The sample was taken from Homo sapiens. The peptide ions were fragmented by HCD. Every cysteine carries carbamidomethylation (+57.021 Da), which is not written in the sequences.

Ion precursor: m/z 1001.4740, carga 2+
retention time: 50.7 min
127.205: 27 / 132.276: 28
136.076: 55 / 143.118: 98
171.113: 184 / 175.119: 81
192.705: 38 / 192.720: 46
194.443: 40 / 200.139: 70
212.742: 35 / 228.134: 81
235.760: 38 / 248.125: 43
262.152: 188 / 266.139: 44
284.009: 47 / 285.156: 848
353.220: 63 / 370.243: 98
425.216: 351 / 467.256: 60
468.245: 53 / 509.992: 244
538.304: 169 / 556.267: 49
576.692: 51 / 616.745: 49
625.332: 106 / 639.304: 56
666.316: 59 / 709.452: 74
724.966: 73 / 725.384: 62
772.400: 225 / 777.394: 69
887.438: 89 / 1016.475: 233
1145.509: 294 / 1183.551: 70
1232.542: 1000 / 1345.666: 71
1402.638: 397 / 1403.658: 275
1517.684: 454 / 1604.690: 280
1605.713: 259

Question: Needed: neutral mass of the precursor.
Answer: A neutral mass of 2000.933 Da follows from (m/z − 1.00728) × 2.

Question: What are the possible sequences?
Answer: GINLSDGLSEEDFSIYSR (almost certain)

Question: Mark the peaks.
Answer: y10 1232.542, b3 285.156, y13 1517.684, y12 1402.638, y3 425.216, y9 1145.509, y14 1604.690, y8 1016.475, y6 772.400, y2 262.152, b2 171.113, y4 538.304, y5 625.332, a2 143.118, y7 887.438, y1 175.119, internal IN 228.134, internal IN-CO 200.139, b5-H2O 467.256, b7-H2O 639.304, Y immonium 136.076, b5-NH3 468.245

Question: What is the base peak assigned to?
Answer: What appears at m/z 1232.542 is y10, namely the last 10 residues (SEEDFSIYSR), charge 1+.